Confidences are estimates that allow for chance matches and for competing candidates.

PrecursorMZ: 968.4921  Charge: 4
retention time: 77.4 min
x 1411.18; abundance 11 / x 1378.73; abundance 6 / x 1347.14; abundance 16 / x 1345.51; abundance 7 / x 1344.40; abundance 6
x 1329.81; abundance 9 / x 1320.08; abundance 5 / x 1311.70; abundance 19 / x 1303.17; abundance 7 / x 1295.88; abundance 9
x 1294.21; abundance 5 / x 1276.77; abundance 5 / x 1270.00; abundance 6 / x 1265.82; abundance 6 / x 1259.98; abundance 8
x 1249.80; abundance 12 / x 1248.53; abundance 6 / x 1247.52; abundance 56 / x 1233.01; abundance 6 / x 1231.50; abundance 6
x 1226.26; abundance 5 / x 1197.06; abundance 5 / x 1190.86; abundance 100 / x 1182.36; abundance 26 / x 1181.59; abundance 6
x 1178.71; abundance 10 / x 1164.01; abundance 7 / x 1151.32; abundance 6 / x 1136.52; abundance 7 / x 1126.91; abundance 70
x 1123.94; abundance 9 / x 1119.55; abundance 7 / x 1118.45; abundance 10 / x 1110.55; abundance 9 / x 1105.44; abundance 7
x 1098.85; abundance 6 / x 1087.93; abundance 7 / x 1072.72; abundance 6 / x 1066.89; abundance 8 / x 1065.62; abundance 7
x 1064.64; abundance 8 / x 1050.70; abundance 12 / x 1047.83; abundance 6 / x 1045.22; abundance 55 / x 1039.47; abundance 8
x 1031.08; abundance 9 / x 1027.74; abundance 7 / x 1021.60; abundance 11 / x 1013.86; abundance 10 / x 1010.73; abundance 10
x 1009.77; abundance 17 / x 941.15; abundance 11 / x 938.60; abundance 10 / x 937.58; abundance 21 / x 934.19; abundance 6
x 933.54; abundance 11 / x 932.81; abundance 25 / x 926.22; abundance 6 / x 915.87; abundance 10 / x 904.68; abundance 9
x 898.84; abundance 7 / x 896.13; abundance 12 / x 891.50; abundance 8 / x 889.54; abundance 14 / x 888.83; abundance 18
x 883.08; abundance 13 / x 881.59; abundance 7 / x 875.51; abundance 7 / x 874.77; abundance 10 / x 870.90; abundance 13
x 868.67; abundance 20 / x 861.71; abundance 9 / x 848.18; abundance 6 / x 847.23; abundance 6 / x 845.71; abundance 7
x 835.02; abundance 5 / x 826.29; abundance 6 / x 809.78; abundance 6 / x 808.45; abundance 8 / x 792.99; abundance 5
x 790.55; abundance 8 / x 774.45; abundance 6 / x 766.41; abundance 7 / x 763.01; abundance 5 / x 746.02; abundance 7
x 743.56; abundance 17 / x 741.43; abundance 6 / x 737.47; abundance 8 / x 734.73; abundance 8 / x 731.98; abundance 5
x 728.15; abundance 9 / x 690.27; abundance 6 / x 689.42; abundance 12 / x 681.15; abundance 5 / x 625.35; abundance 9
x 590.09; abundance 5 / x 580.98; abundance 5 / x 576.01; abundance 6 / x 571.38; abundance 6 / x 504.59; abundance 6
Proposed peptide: VHEEEIAELQAQIQYAQ[+0.9840]ISVEMDVSSKPDLSAALK
Match probability: 0.45
Runners-up: VHEEEIAELQAQIQ[+0.9840]YAQISVEMDVSSKPDLSAALK (confidence 0.05); none of these (confidence 0.50)
Localization is not certain.
Neutral mass: 3869.939 Da
What each peak is under the best match:
mz,ion
689.42,b12^2
737.47,b6
790.55,b7-18
808.45,b7
937.58,b8
938.60,b8 13C
1045.22,y20^2
1050.70,b9
1178.71,b10
1190.86,y22^2
1247.52,y23^2
1249.80,b11
1311.70,y24^2

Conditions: Organisms in this study: Mus musculus and Rattus norvegicus. Experimental condition: method: Orbitrap Elite, nanoLC-MS/MS, CID top-10, positive; genotype: Noelin-1 knockout; treatment: affinity purification with anti-Noelin-1 serum. Digested with trypsin. Fragmentation technique: CID. Fragments were measured at unit resolution, so match them within 0.5 m/z.